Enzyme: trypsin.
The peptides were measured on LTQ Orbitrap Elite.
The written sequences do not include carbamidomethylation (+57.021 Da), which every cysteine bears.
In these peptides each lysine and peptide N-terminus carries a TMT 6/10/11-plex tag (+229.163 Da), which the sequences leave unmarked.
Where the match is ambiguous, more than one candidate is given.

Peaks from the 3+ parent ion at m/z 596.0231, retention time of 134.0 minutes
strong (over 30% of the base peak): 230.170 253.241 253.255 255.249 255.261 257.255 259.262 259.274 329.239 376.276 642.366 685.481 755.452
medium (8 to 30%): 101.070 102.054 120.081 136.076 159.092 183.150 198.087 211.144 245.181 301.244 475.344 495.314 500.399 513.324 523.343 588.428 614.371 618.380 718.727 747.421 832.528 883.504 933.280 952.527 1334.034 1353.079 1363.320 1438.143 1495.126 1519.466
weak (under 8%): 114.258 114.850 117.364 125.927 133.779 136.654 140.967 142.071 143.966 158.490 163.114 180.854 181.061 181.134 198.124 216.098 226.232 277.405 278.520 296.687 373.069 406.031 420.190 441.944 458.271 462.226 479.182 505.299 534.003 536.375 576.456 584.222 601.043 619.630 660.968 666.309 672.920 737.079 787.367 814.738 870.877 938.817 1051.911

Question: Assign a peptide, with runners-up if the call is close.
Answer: VPSEIQSMPLVK - 99%

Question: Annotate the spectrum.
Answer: 376.276 -> y1, 475.344 -> y2, 588.428 -> y3, 685.481 -> y4, 329.239 -> b1, 513.324 -> b3, 642.366 -> b4, 755.452 -> b5, 883.504 -> b6, 495.314 -> b3-H2O, 952.527 -> b7-H2O, 301.244 -> a1, 614.371 -> a4, 101.070 -> imm Q, 102.054 -> imm E, 230.170 -> whole tag

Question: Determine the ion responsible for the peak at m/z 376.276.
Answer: The annotation at m/z 376.276 is y1, which stands for the last residue (K), charge 1+.